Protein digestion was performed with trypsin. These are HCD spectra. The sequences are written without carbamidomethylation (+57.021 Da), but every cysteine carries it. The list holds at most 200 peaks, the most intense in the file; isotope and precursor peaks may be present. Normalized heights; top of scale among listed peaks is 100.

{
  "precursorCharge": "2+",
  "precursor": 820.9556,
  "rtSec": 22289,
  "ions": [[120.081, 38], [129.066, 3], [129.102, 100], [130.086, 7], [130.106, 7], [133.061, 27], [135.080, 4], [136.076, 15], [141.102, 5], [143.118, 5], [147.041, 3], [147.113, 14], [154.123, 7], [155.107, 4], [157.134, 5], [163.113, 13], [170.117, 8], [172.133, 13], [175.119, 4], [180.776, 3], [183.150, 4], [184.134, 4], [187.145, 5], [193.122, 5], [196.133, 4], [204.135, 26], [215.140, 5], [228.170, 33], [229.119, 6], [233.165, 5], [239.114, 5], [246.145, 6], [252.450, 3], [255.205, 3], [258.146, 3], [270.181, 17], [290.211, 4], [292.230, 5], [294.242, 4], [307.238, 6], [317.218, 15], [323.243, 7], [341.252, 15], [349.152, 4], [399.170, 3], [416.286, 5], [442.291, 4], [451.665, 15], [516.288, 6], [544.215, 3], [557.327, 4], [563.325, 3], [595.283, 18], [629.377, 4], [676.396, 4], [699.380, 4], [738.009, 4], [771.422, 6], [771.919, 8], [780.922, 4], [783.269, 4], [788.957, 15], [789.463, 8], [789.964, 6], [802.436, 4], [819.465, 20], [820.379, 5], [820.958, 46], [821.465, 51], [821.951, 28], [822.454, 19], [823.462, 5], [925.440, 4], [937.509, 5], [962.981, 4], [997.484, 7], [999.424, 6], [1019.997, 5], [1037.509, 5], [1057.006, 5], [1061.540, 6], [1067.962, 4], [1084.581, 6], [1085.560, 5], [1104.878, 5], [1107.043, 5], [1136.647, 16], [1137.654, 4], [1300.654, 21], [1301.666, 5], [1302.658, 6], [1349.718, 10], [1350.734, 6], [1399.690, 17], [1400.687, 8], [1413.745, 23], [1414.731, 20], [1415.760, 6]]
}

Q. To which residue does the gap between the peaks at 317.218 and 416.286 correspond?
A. A residue mass of 99.068, that of valine (V), matches the observed gap of 99.068.

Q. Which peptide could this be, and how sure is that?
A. VKLTDFNFLM(ox)VLGK
P(correct): 0.90
Other contenders: none found

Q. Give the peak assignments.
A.
147.11: y1
204.14: y2
317.22: y3
416.29: y4
563.33: y5
676.40: y6
937.51: y8
1084.58: y9
1300.65: y11
1413.75: y12
771.42: y13^2+
228.17: b2
341.25: b3
557.33: b5
129.10: y1-18
130.09: y1-17
323.24: b3-18
788.96: p-64^2+
820.96: p^2+
270.18: internal VLG
120.08: imm(F)
130.11: y1-18 M+1
771.92: y13^2+ M+1
789.46: p-64^2+ M+1
789.96: p-64^2+ M+2
821.47: p^2+ M+1
1301.67: y11 M+1

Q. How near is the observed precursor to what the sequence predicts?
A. Against the calculated m/z of 820.9577, the error is -2.5 ppm.

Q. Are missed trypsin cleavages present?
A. It contains 1, located after K2.

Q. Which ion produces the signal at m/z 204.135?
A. mz=204.135; ion=y2; description=the last 2 residues (GK), charge 1+

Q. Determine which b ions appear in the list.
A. b2, b3 and b5.